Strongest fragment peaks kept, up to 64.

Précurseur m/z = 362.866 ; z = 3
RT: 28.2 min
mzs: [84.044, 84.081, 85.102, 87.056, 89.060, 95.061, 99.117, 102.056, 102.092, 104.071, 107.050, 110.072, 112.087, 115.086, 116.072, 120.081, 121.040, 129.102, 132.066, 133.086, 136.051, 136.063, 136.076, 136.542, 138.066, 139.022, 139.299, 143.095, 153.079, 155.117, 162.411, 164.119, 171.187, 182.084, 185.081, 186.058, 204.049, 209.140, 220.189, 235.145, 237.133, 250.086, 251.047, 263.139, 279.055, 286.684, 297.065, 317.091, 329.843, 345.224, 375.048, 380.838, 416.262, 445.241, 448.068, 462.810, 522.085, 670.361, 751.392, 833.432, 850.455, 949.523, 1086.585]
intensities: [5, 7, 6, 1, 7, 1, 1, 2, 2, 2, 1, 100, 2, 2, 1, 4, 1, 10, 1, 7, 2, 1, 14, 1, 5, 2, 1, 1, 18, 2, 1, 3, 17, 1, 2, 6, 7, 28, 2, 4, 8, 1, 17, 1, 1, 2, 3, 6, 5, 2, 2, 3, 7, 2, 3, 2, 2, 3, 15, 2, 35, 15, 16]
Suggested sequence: HVYDRAARV, 99%
Mods: none
Elemental formula: C47H75N17O13
Theoretical neutral mass: 1085.5730 Da
Matched intensity: 55%
Cleavages seen: 5 of 8
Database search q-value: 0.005
Organism: Homo sapiens
Labelled peaks:
345.224: y3
416.262: y4
286.684: y5(2+)
850.455: y7
949.523: y8
237.133: b2
670.361: y6-NH3
833.432: y7-NH3
209.140: a2
1086.585: prec
235.145: int. VY-CO
263.139: int. VY
110.072: imm H
112.087: imm R-NH3
136.076: imm Y

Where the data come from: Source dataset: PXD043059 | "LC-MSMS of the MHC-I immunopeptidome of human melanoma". Species sampled: Homo sapiens. Sample conditions: extract: MHC class I immunoprecipitated peptides. Protease: none. Source instrument: orbitrap.